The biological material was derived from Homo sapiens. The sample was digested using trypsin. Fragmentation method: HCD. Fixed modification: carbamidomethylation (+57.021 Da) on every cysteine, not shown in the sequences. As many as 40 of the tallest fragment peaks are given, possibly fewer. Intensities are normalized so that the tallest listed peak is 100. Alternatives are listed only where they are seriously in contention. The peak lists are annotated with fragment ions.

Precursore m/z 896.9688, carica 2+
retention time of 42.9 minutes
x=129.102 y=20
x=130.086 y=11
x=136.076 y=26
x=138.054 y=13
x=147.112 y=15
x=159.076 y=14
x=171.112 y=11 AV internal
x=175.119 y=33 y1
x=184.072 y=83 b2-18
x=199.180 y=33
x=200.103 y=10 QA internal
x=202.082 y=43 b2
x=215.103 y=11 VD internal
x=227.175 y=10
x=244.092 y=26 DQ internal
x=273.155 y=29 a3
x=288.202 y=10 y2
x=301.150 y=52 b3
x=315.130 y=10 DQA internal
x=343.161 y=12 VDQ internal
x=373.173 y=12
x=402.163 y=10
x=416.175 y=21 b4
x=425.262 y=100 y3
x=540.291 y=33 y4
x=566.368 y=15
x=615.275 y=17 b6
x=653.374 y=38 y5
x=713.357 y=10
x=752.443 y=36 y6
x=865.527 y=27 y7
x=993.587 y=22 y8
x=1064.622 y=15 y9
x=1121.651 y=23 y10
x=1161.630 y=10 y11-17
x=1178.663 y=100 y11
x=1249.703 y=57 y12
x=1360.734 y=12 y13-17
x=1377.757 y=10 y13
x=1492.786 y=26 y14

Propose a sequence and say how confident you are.
(+43.01)-SAVDQAGGAQIVIDHLR, probability 0.99

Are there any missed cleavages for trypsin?
The peptide contains none.